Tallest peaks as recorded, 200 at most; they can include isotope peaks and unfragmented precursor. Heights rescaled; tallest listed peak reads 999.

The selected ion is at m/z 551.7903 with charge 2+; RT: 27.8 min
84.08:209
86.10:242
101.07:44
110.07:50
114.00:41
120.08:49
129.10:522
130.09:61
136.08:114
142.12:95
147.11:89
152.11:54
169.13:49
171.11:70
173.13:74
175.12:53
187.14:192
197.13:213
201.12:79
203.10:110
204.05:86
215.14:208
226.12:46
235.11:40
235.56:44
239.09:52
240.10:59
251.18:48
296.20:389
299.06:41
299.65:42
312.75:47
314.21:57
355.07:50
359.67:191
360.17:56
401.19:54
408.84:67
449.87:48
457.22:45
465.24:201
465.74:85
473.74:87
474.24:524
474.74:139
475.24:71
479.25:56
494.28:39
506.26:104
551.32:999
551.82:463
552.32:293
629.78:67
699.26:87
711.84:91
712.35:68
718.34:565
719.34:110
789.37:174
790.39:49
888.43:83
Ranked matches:
1) LTVAPDGSQSK: very strong
Molecular formula: C46H79N13O18 | Monoisotopic mass: 1101.5666 Da | Explained intensity: 44% | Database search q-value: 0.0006 | Observed mass: 1101.566 Da | Order not fixed by the main ion series: L1-T2, P5-D6, G7-S10
Ions assigned: 147.11 y1; 506.26 y5; 718.34 y7; 359.67 y7^2+; 789.37 y8; 888.43 y9; 215.14 b2; 314.21 b3; 129.10 y1-H2O; 130.09 y1-NH3; 197.13 b2-H2O; 296.20 b3-H2O; 187.14 a2; 171.11 VA internal; 173.13 TV-CO internal; 201.12 TV internal; 84.08 Imm-K-NH3; 86.10 Imm-L/I; 101.07 Imm-Q; 360.17 y7^2+ isotope; 719.34 y7 isotope

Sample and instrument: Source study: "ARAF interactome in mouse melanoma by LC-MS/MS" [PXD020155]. Sample from Mus musculus. Experimental condition: strain: NRAS-mutated mouse melanoma cells; material: cultured melanoma cells; medium: HAM F-12 with 10% fetal bovine serum; extract: anti-ARAF immunoprecipitation, on-bead tryptic digest. Digest: trypsin. The measurements used Q Exactive HF-X as the mass spectrometer and HCD for fragmentation.